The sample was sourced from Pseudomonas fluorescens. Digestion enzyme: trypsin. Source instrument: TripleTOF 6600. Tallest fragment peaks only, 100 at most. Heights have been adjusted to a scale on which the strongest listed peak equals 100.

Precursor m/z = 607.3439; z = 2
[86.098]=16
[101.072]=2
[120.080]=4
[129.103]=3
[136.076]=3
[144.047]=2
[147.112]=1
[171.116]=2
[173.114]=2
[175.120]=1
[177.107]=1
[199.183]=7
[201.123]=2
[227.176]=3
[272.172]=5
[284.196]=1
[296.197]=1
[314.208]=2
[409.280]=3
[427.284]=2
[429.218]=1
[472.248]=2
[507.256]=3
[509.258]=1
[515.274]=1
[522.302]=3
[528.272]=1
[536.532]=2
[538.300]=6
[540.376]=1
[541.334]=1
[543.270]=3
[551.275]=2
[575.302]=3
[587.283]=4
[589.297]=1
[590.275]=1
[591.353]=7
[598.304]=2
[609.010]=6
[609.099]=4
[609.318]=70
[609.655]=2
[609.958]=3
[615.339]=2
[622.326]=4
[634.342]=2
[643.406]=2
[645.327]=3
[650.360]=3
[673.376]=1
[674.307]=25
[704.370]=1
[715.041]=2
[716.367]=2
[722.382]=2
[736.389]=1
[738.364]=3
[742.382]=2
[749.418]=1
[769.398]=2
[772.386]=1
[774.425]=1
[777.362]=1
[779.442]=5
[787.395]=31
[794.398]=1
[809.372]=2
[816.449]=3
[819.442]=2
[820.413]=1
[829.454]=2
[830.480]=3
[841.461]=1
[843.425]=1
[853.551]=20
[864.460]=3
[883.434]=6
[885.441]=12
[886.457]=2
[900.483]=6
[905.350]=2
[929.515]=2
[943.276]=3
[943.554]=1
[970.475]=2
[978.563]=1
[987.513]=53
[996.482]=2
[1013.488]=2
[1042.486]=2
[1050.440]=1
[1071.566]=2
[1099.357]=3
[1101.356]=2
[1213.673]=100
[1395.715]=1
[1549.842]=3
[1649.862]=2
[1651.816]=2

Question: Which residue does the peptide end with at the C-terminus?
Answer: Arginine, written R.

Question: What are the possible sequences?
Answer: LLSIISDAEPR
Posterior probability: 99%

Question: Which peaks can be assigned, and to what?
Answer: immonium L/I (86.10), y1 (175.12), a2 (199.18), b2 (227.18), y2 (272.17), b3-18 (296.20), b3 (314.21), b4-18 (409.28), y4 (472.25), b5 (540.38), y5 (587.28), y6 (674.31), y7 (787.40), y8 (900.48), y9-17 (970.48), y9 (987.51), p (1213.67)

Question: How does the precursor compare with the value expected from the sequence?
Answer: The expected m/z is 607.3430, making the error +1.5 ppm.

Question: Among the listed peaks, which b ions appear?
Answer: b2, b3 and b5.